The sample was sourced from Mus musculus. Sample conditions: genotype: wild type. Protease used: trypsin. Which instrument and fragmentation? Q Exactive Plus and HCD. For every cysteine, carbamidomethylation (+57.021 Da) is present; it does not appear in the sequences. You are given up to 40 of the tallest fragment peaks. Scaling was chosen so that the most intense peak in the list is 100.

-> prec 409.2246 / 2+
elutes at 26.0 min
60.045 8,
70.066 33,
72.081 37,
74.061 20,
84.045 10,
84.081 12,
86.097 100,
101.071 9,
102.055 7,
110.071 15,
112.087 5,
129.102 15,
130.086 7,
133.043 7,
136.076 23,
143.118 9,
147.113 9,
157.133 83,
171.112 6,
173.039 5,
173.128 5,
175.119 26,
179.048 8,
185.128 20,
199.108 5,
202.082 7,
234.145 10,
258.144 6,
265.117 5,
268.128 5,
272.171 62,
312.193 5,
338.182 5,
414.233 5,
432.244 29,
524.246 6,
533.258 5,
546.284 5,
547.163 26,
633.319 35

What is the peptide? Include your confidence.
ALSNPTSK (0.99)

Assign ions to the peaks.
{"147.113": "y1", "234.145": "y2", "432.244": "y4", "546.284": "y5", "633.319": "y6", "185.128": "b2", "129.102": "y1-H2O", "130.086": "y1-NH3", "414.233": "y4-H2O", "157.133": "a2", "171.112": "internal PT-CO", "199.108": "internal PT", "202.082": "internal SN", "60.045": "Imm-S", "70.066": "Imm-P", "74.061": "Imm-T", "84.081": "Imm-K-NH3", "86.097": "Imm-L/I"}